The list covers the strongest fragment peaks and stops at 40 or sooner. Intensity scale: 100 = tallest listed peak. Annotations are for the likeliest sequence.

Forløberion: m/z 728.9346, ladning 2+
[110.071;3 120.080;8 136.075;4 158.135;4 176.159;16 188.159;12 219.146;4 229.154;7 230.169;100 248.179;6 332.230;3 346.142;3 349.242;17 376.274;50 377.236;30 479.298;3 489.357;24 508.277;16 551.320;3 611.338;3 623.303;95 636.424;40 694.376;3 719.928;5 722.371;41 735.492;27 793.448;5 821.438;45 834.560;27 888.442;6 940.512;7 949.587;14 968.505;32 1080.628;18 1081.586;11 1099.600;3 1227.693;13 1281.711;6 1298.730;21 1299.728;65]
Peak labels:
376.27,y1
489.36,y2
636.42,y3
735.49,y4
834.56,y5
949.59,y6
1080.63,y7
377.24,b1
508.28,b2
623.30,b3
722.37,b4
821.44,b5
968.51,b6
1081.59,b7
349.24,a1
694.38,a4
793.45,a5
940.51,a6
719.93,precursor-H2O++
346.14,int. MDV
120.08,imm(F)
230.17,whole tag
Interpretation: (tmt)-FMDVVFLK(tmt)
Probability correct: 99%
Calculated monoisotopic mass: 1455.8565 Da
Precursor mass error: -1.3 ppm
Intensity explained: 77%
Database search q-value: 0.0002
Source protein: Thioredoxin domain-containing protein (NEMVEDRAFT_v1g129806, A7SSF5)
Protein positions: 54-61
Taxon: Nematostella vectensis
Neutral mass: 1455.855 Da

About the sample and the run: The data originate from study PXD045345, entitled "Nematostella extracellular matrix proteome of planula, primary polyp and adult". Organism: Nematostella vectensis. The sample: material: decellularized mesoglea (extracellular matrix). Protease used: trypsin. Acquisition was done on Q Exactive.